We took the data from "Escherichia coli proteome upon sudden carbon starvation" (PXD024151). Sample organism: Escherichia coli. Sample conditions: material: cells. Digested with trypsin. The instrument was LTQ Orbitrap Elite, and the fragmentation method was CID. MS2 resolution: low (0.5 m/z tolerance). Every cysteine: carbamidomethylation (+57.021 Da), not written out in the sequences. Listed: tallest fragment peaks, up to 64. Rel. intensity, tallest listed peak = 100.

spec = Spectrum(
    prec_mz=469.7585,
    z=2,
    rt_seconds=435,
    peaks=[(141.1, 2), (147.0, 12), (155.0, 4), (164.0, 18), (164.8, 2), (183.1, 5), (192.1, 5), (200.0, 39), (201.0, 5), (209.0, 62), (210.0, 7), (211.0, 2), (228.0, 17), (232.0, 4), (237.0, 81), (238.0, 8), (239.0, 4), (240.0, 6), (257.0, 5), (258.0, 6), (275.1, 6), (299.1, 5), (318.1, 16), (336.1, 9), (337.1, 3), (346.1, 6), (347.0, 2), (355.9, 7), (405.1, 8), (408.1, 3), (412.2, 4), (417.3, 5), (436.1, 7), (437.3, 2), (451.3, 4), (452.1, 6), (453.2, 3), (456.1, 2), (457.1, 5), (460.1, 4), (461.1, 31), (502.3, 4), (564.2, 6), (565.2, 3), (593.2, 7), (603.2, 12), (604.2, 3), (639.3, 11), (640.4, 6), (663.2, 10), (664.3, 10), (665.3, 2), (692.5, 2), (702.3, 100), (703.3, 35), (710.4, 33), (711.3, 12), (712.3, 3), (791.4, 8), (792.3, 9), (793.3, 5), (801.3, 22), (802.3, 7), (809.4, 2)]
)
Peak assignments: y1 +K at 147.0 | y2 +Q at 275.1 | y3 +A at 346.1 | y5 +EQ at 603.2 | y6 +V at 702.3 | y7 +V at 801.3 | b2 +HV at 237.0 | b3 +V at 336.1 | b5 +EQ at 593.2 | b6 +A at 664.3 | b7 +Q at 792.3 | y2-H2O at 257.0 | y2-NH3 at 258.0 | y4-H2O at 456.1 | y4-NH3 at 457.1 | b3-H2O at 318.1 | a2 at 209.0 | y5+i at 604.2 | b6+i at 665.3 | y6+i at 703.3 | b7+i at 793.3 | y7+i at 802.3
Peptide candidates:
- HVVEQAQK [almost certain, 99%]
Modifications: none | Elemental formula: C40H67N13O13 | Monoisotopic mass: 937.4981 Da | Precursor mass error: +4.6 ppm | Cleavages seen: 6 of 7 | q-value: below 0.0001 | Protein match: HTH-type transcriptional regulatory protein TyrR (tyrR, P07604) | Location: 215-222